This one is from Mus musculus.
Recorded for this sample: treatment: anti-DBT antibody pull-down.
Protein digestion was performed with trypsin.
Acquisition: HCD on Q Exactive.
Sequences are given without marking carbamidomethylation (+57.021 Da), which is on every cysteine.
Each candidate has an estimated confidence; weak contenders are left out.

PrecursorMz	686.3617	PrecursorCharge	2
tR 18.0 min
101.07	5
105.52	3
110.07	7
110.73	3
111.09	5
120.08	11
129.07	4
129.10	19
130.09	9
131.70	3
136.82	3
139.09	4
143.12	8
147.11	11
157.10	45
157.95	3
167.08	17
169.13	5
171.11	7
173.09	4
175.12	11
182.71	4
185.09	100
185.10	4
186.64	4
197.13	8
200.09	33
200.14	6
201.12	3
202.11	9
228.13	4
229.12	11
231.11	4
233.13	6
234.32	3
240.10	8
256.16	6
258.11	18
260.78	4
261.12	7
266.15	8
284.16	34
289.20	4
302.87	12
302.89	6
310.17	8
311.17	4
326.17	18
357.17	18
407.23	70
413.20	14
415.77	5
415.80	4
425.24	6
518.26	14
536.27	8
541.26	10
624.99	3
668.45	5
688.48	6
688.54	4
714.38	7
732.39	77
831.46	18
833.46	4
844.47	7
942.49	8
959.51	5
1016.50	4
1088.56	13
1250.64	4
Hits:
1. (ac)-AAVEQVPVEPYK, probability 85%
Elemental formula: C63H98N14O20
Calculated mass: 1370.7082 Da
Error: +0.5 ppm
Explained intensity: 76%
Cleavages seen: 9 of 11
Protein: 2-oxoisovalerate dehydrogenase subunit beta, mitochondrial (Bckdhb, Q6P3A8)
Position in protein: 244-255
Protein's organism: Mus musculus
Observed mass: 1370.709 Da
Ion assignments:
  101.07 imm Q
  129.10 y1-H2O
  130.09 y1-NH3
  143.12 int AV-CO
  147.11 y1
  157.10 a2
  167.08 b2-H2O
  169.13 int VP-CO
  171.11 int AV
  185.09 b2
  197.13 int VP
  200.14 int QV-CO
  201.12 int VE-CO
  228.13 int QV
  229.12 int VE
  233.13 int PY-CO
  240.10 int EQ-H2O
  256.16 a3
  258.11 int EQ
  261.12 int PY
  266.15 b3-H2O
  284.16 b3
  310.17 y2
  326.17 int PVE
  357.17 int VEQ
  407.23 y3
  413.20 b4
  425.24 int VPVE
  518.26 y4-H2O
  536.27 y4
  541.26 b5
  714.38 y6-H2O
  732.39 y6
  831.46 y7
  942.49 y8-NH3
  959.51 y8
  1088.56 y9